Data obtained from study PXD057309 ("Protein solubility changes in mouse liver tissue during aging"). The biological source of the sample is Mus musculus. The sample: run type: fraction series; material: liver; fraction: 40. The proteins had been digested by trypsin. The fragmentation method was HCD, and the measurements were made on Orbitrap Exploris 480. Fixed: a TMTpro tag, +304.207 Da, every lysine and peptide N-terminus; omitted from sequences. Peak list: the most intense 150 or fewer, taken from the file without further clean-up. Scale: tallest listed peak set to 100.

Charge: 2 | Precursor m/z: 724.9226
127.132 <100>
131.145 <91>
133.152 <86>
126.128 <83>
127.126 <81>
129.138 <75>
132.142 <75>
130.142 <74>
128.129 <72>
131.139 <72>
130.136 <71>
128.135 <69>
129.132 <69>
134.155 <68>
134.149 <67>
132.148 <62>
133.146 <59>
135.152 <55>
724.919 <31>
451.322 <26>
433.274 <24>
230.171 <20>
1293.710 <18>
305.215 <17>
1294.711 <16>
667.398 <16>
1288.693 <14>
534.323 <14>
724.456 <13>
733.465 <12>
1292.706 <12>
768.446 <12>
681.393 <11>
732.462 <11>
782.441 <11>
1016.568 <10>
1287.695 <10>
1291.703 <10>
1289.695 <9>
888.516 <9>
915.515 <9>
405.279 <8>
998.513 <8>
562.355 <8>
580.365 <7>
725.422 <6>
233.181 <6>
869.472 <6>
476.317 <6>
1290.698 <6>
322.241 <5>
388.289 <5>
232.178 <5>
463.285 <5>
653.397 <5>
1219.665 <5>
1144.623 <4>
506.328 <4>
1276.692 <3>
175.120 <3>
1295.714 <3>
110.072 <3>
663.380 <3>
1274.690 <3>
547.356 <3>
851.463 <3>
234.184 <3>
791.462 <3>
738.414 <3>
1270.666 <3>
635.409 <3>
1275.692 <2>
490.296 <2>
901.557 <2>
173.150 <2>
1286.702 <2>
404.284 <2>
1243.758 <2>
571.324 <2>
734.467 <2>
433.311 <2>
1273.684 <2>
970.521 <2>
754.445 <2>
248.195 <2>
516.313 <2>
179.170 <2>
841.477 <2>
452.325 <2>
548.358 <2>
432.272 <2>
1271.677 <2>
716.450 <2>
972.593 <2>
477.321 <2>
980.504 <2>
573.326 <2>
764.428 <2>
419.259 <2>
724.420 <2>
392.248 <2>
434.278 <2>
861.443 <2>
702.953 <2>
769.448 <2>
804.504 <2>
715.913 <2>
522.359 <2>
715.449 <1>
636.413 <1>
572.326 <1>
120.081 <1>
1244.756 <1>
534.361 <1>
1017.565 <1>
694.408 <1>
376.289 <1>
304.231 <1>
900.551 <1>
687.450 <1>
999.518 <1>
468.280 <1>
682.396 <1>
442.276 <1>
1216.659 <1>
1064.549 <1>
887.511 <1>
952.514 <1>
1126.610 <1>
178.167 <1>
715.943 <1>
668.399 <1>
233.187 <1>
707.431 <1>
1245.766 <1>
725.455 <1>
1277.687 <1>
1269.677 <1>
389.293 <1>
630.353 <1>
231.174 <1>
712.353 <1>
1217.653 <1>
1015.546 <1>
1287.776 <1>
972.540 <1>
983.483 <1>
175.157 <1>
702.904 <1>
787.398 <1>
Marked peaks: y1 at 451.322 | y2 at 580.365 | y3 at 667.398 | y4 at 768.446 | y5 at 915.515 | y6 at 1016.568 | b1 at 433.274 | b2 at 534.323 | b3 at 681.393 | b4 at 782.441 | b5 at 869.472 | b6 at 998.513 | y1-H2O at 433.311 | y2-H2O at 562.355 | b2-H2O at 516.313 | b3-H2O at 663.380 | b4-H2O at 764.428 | b5-H2O at 851.463 | b6-H2O at 980.504 | a1 at 405.279 | a2 at 506.328 | a3 at 653.397 | a4 at 754.445 | a5 at 841.477 | a6 at 970.521 | prec-H2O^2+ at 715.913 | prec^2+ at 724.919 | F immonium at 120.081 | cleaved tag at 305.215 | reporter at 126.128 | reporter at 127.126 | reporter at 127.132 | reporter at 128.129 | reporter at 128.135 | reporter at 129.132 | reporter at 129.138 | reporter at 130.136 | reporter at 130.142 | reporter at 131.139 | reporter at 131.145 | reporter at 132.142 | reporter at 132.148 | reporter at 133.146 | reporter at 133.152 | reporter at 134.149 | reporter at 134.155 | reporter at 135.152 | b1 iso1 at 434.278 | y1 iso1 at 452.325 | y3 iso1 at 668.399 | b3 iso1 at 682.396 | prec^2+ iso1 at 725.422 | y4 iso1 at 769.448 | b6 iso1 at 999.518 | y6 iso1 at 1017.565
Best match: QTFTSEK, very high
Modifications: only the fixed ones
Formula: C52[13C]14H107N11[15N]4O20
Theoretical neutral mass: 1447.8168 Da
Error: +9.6 ppm
Matched intensity: 83%
Backbone bonds with an ion: 6 of 6
Organism: Mus musculus
Precursor neutral mass: 1447.831 Da
Order not shown by the fragments: none